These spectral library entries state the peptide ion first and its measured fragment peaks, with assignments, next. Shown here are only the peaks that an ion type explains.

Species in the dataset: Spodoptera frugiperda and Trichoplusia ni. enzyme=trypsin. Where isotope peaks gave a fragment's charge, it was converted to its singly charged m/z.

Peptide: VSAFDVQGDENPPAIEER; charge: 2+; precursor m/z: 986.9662
'120.081' '3' "F immonium"
'159.076' '2' "internal SA"
'169.097' '8' "b2-H2O"
'175.119' '6' "y1"
'187.107' '6' "b2"
'215.101' '2' "internal DV"
'240.134' '14' "b3-H2O"
'258.145' '5' "b3"
'263.103' '3' "internal FD"
'304.162' '7' "y2"
'334.139' '8' "internal AFD"
'362.171' '2' "internal FDV"
'377.219' '3' "a4"
'405.210' '2' "b4"
'421.170' '13' "internal SAFD"
'433.204' '14' "y3"
'492.245' '3' "a5"
'502.231' '9' "b5-H2O"
'520.241' '15' "b5"
'546.286' '6' "y4"
'617.329' '3' "y5"
'637.324' '2' "internal PPAIEE"
'714.380' '13' "y6"
'794.403' '9' "y7-NH3"
'811.431' '100' "y7"
'925.476' '25' "y8"
'1036.509' '3' "y9-H2O"
'1054.517' '22' "y9"
'1169.549' '14' "y10"
'1226.565' '85' "y11"
'1337.601' '31' "y12-NH3"
'1354.624' '49' "y12"
'1453.688' '10' "y13"
'1568.713' '22' "y14"
How sure: near certain